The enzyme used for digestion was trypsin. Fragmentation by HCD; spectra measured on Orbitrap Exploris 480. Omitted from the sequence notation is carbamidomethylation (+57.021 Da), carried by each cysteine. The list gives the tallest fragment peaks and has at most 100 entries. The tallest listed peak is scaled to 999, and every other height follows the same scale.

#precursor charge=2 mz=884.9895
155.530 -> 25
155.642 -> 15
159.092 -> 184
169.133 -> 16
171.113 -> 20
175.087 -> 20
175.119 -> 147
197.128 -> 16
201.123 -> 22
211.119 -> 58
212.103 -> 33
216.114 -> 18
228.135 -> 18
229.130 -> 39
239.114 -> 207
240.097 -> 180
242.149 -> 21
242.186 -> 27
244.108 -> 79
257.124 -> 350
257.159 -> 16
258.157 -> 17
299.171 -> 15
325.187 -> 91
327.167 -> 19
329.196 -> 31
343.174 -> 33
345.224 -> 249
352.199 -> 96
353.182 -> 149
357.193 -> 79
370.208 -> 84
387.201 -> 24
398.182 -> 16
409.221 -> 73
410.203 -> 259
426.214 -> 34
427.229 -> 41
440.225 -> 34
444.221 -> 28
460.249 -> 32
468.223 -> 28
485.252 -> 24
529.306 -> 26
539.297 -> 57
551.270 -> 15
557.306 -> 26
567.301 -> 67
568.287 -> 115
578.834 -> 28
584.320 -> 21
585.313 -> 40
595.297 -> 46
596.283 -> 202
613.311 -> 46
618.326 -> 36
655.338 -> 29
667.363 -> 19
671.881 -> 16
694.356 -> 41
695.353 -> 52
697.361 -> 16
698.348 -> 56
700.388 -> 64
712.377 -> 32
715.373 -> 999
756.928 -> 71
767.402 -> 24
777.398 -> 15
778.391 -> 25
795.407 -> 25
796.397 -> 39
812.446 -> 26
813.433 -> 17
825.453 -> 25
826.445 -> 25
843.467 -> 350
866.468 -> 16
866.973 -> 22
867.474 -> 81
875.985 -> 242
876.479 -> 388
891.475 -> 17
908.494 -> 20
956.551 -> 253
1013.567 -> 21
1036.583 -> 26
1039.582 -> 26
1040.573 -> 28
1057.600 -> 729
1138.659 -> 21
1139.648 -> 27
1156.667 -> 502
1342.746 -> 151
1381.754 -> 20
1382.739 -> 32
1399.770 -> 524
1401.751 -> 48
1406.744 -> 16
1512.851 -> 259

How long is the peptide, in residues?
Length: 16 residues.

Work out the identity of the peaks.
175.119 [y1 +R] | 345.224 [y3 +AV] | 460.249 [y4 +D] | 618.326 [y6 +GT] | 715.373 [y7 +P] | 843.467 [y8 +K] | 956.551 [y9 +L] | 1057.600 [y10 +T] | 529.306 [y10^2+] | 1156.667 [y11 +V] | 578.834 [y11^2+] | 1342.746 [y12 +W] | 671.881 [y12^2+] | 1399.770 [y13 +G] | 700.388 [y13^2+] | 1512.851 [y14 +I] | 756.928 [y14^2+] | 257.124 [b2 +QQ] | 370.208 [b3 +I] | 427.229 [b4 +G] | 613.311 [b5 +W] | 712.377 [b6 +V] | 257.159 [y2-NH3] | 697.361 [y7-H2O] | 698.348 [y7-NH3] | 825.453 [y8-H2O] | 826.445 [y8-NH3] | 1039.582 [y10-H2O] | 1040.573 [y10-NH3] | 1138.659 [y11-H2O] | 1139.648 [y11-NH3] | 1381.754 [y13-H2O] | 1382.739 [y13-NH3] | 812.446 [y15-NH3^2+] | 239.114 [b2-H2O] | 240.097 [b2-NH3] | 352.199 [b3-H2O] | 353.182 [b3-NH3] | 409.221 [b4-H2O] | 410.203 [b4-NH3] | 595.297 [b5-H2O] | 596.283 [b5-NH3] | 695.353 [b6-NH3] | 795.407 [b7-H2O] | 796.397 [b7-NH3] | 908.494 [b8-H2O] | 1406.744 [b13-H2O] | 229.130 [a2] | 585.313 [a5] | 875.985 [p-H2O^2+] | 876.479 [p-NH3^2+] | 171.113 [internal-IG] | 201.123 [internal-VT] | 216.114 [internal-GW-CO] | 242.149 [internal-QI] | 242.186 [internal-LK] | 244.108 [internal-GW] | 299.171 [internal-QIG] | 343.174 [internal-GWV] | 357.193 [internal-IGW] | 387.201 [internal-WVT] | 444.221 [internal-GWVT] | 485.252 [internal-QIGW] | 159.092 [imm. W]

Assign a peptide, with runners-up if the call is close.
- QQIGWVTLKPGTDAVR	99%

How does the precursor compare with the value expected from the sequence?
Error in ppm: +0.7 (calculated m/z 884.9889).

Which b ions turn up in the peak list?
b2, b3, b4, b5 and b6.

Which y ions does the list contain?
y1, y3, y4, y6, y7, y8, y9, y10, y11, y12, y13 and y14.

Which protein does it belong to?
Lipoprotein (Rmet_4988, Q1LDC6), residues 149 to 164.